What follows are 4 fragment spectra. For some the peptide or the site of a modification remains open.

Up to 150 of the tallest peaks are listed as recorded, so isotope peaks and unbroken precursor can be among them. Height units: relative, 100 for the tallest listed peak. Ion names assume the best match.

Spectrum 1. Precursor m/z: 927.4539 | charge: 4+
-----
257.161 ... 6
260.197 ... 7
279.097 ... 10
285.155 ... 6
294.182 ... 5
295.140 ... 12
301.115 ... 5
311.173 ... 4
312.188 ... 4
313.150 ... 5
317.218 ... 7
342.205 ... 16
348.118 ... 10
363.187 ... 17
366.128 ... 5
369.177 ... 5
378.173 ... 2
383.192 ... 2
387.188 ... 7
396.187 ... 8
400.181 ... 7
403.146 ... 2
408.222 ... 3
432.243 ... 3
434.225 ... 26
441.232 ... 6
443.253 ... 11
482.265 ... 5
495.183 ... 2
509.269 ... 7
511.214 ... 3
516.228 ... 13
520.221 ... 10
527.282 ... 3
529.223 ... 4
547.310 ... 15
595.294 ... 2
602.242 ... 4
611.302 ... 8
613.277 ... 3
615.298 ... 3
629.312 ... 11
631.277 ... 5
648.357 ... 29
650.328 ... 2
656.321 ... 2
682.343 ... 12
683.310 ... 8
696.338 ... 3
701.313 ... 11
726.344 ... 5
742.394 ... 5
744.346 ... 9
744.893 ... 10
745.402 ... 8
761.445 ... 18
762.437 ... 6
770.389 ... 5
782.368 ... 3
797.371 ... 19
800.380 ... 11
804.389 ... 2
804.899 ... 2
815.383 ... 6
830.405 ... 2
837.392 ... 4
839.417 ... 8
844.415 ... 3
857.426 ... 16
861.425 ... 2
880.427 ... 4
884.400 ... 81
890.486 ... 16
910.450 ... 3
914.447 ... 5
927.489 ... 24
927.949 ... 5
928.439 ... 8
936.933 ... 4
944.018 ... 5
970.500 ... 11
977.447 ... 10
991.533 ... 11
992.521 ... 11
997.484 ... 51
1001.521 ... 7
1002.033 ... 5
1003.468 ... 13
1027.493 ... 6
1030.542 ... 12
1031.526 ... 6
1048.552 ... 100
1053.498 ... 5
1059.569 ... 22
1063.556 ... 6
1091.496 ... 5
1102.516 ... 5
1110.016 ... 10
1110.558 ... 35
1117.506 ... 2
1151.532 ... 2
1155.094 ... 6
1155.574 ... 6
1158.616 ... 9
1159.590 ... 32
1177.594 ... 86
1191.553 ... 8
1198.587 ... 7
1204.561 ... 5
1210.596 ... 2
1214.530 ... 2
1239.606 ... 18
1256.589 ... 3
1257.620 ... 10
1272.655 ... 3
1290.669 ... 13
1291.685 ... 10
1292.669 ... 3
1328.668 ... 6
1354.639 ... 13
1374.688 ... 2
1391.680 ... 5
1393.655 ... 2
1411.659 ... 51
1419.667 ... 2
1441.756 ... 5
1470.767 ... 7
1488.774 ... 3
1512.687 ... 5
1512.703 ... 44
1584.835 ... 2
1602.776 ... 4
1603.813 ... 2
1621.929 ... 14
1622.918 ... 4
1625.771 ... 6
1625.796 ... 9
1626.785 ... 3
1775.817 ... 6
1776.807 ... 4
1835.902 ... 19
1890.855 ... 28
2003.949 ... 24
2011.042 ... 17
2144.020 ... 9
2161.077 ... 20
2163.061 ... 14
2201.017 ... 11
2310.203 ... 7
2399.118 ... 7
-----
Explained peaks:
- y3 +TDK, 363.19
- y4 +A, 434.23
- y5 +L, 547.31
- y6 +T, 648.36
- y7 +I, 761.45
- y8 +E, 890.49
- y9 +T, 991.53
- y10 +G, 1048.55
- y11 +E, 1177.59
- y12 +I, 1290.67
- y14 +PT, 1488.77
- y14^2, 744.89
- b4, 285.16
- b5 +D, 400.18
- b6 +E, 529.22
- b8 +TA, 701.31
- b9 +V, 800.38
- b11 +NL, 1027.49
- b16^2, 815.38
- b18 +FN, 1890.86
- b19 +L, 2003.95
- b22^2 +TGG, 1110.02
- y10-18, 1030.54
- y10-17, 1031.53
- y11-18, 1159.59
- y12-18, 1272.66
- y13-17, 1374.69
- y14-18, 1470.77
- y22-18^2, 1155.57
- b6-18, 511.21
- b8-18, 683.31
- b9-18, 782.37
- b12-18, 1110.56
- b18-18^2, 936.93
- b21-18, 2144.02
- b22-18, 2201.02
- b24-18, 2399.12
- a4, 257.16
- GGAD internal, 301.12
- TGGP internal, 313.15
- PTIE internal, 441.23
Match: VGGADETAVNLTNHSYFNLTGGPTIEGTEITLATDK
Probability correct: 0.99

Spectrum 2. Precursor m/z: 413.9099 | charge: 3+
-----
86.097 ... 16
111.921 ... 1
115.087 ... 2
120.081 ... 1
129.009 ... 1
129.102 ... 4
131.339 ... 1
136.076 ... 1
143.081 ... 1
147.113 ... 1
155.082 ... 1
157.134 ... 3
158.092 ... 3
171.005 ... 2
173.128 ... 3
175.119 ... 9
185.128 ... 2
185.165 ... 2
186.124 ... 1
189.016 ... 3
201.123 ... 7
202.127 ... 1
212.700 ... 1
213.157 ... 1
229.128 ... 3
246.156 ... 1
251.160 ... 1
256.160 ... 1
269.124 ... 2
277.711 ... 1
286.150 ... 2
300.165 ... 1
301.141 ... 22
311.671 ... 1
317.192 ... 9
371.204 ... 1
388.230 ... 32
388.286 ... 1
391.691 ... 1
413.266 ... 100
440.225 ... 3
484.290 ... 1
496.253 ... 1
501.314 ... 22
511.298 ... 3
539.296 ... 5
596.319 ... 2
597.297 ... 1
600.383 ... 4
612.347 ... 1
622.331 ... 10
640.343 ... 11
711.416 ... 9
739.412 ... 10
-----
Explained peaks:
- y1 +R, 175.12
- y2 +A, 246.16
- y3 +A, 317.19
- y4 +A, 388.23
- y5 +I, 501.31
- y5^2, 251.16
- y6 +V, 600.38
- b2 +ER, 286.15
- b4 +PG, 440.23
- b5 +V, 539.30
- b6 +T, 640.34
- b7 +V, 739.41
- y1-17, 158.09
- y2-17, 229.13
- y3-17, 300.17
- y4-17, 371.20
- y5-17, 484.29
- b2-17, 269.12
- b6-18, 622.33
- b6-18^2, 311.67
- a5, 511.30
- a6, 612.35
- a7, 711.42
- AA-28 internal, 115.09
- AA internal, 143.08
- PG internal, 155.08
- IA-28 internal, 157.13
- VT-28 internal, 173.13
- IA internal, 185.13
- VT internal, 201.12
- immonium L/I, 86.10
- VT internal iso1, 202.13
Match: ERPGVTVIAAAR
Probability correct: 0.99

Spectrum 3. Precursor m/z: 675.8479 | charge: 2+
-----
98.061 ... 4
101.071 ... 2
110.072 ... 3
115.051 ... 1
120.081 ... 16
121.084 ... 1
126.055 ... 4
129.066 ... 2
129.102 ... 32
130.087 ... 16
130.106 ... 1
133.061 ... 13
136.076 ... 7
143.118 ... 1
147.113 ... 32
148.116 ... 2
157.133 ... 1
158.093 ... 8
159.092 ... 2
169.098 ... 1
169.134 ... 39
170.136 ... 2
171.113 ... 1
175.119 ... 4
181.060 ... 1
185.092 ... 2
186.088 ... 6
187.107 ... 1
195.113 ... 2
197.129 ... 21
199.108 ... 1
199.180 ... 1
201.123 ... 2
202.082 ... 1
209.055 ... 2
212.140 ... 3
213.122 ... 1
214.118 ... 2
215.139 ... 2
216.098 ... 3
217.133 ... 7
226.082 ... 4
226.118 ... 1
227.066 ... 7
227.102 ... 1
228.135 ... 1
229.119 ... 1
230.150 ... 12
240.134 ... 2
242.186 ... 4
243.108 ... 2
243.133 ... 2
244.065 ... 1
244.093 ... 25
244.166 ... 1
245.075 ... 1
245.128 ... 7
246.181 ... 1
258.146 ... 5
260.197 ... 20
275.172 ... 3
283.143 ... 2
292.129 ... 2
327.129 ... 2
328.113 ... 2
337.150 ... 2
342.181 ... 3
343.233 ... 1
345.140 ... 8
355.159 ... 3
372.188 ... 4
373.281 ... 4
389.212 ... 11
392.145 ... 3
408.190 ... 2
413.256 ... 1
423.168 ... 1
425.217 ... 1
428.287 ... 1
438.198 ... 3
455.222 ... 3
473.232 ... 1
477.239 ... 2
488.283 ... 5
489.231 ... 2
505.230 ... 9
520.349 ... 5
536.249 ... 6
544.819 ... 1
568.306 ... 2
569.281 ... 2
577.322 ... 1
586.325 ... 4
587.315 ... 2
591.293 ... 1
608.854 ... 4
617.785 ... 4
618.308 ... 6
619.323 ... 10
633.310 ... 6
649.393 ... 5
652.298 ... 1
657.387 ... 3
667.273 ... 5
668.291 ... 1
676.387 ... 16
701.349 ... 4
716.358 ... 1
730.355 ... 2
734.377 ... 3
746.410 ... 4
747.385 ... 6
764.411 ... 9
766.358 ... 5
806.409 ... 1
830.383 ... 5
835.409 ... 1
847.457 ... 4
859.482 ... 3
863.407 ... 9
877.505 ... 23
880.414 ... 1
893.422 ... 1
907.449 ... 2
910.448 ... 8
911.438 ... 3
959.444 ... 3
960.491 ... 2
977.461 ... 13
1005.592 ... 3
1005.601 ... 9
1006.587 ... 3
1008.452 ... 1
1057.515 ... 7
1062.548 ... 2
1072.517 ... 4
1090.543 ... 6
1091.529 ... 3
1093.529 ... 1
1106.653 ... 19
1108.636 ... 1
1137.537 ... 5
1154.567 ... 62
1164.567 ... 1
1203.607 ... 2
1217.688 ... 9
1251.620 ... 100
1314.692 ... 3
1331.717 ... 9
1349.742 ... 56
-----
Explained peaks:
- y1 +K, 147.11
- y2 +Q, 275.17
- y3 +N, 389.21
- y4 +V, 488.28
- y5 +M, 619.32
- y6 +Q, 747.39
- y7 +Y, 910.45
- y8 +F, 1057.52
- y9 +P, 1154.57
- y10 +P, 1251.62
- b2 +VP, 197.13
- b7, 863.41
- y1-18, 129.10
- y1-17, 130.09
- y2-17, 258.15
- y3-17, 372.19
- y6-17, 730.36
- y7-17, 893.42
- y9-17, 1137.54
- a2, 169.13
- PP internal, 195.11
- VN internal, 214.12
- PF-28 internal, 217.13
- NQ internal, 243.11
- PF internal, 245.13
- YQ internal, 292.13
- PPF internal, 342.18
- PFY internal, 408.19
- YQM internal, 423.17
- PFYQ internal, 536.25
- PFYQMV internal, 766.36
- immonium Q, 101.07
- immonium F, 120.08
- immonium Y, 136.08
- immonium F iso1, 121.08
- y1-18 iso1, 130.11
- y1 iso1, 148.12
- a2 iso1, 170.14
Match: VPPFYQMVNQK
Probability correct: 0.99

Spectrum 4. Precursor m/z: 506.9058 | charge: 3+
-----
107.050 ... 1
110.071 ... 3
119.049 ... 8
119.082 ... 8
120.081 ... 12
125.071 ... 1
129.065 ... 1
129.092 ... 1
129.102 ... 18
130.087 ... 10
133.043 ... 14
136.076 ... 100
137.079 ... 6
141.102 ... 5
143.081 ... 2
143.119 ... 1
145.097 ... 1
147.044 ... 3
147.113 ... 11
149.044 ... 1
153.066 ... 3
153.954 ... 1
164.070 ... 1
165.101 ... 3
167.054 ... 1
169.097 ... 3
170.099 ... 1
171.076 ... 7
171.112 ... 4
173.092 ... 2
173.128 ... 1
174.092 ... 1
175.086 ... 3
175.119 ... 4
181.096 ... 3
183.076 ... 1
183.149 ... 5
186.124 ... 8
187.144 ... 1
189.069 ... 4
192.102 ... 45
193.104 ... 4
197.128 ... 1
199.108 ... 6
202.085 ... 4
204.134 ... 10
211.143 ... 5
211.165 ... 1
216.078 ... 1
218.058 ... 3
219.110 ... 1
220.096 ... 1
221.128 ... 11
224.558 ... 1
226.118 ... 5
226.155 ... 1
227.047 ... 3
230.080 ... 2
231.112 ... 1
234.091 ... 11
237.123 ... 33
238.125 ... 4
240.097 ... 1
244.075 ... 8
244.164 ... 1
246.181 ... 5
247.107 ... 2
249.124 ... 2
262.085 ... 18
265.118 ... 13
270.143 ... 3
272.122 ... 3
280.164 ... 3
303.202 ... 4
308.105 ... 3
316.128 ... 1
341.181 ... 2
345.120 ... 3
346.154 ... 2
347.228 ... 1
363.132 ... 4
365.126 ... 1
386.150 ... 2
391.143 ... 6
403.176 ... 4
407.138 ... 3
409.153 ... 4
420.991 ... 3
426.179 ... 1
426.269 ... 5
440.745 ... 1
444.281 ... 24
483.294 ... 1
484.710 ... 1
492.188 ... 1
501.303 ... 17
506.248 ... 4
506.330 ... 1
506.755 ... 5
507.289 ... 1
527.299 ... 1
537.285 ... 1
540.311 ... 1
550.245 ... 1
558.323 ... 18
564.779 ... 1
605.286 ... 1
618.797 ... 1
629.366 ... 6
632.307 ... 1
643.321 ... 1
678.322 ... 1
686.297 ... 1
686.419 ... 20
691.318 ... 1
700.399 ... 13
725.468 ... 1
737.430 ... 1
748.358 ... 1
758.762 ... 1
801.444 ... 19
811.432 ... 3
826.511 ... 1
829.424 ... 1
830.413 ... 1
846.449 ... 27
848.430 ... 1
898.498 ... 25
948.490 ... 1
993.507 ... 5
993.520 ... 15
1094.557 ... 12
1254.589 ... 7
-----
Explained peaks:
- y1 +K, 147.11
- y2 +V, 246.18
- y3 +T, 347.23
- y4 +P, 444.28
- y6 +GK[Carbamidomethyl], 686.42
- y7 +C[Carbamidomethyl], 846.45
- y8 +F, 993.52
- y9 +T, 1094.56
- y10 +C[Carbamidomethyl], 1254.59
- y11^2 +T, 678.32
- b2 +YT, 265.12
- y1-18, 129.10
- y1-17, 130.09
- y4-18, 426.27
- y7-17, 829.42
- y10-18^2, 618.80
- b2-18, 247.11
- b3-18, 407.14
- a2, 237.12
- PT-28 internal, 171.11
- PT-18 internal, 181.10
- PT internal, 199.11
- C[Carbamidomethyl]G internal, 218.06
- TF-28 internal, 221.13
- TF-18 internal, 231.11
- TC[Carbamidomethyl]-28 internal, 234.09
- TC[Carbamidomethyl]-18 internal, 244.08
- TF internal, 249.12
- TC[Carbamidomethyl] internal, 262.09
- FC[Carbamidomethyl] internal, 308.11
- TC[Carbamidomethyl]T-18 internal, 345.12
- TC[Carbamidomethyl]T internal, 363.13
- FC[Carbamidomethyl]G internal, 365.13
- C[Carbamidomethyl]TF-18 internal, 391.14
- C[Carbamidomethyl]GK[Carbamidomethyl] internal, 403.18
- C[Carbamidomethyl]TF internal, 409.15
- K[Carbamidomethyl]PTV internal, 483.29
- FC[Carbamidomethyl]GK[Carbamidomethyl] internal, 550.25
- immonium F, 120.08
- immonium C(cam), 133.04
- immonium Y, 136.08
- immonium Y iso1, 137.08
- a2 iso1, 238.13
Match: YTC[Carbamidomethyl]TFC[Carbamidomethyl]GK[Carbamidomethyl]PTVK
Probability correct: 0.70

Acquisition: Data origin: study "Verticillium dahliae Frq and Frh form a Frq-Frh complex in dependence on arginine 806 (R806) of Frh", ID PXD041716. The biological material was derived from Verticillium dahliae JR2. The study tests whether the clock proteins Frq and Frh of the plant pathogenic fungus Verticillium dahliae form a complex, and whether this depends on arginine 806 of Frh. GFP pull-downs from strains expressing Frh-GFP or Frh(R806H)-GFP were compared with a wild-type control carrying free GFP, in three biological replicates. enzyme=trypsin. Acquired on Q Exactive HF. Fragment m/z values are singly charged equivalents where a charge could be assigned, and as recorded otherwise.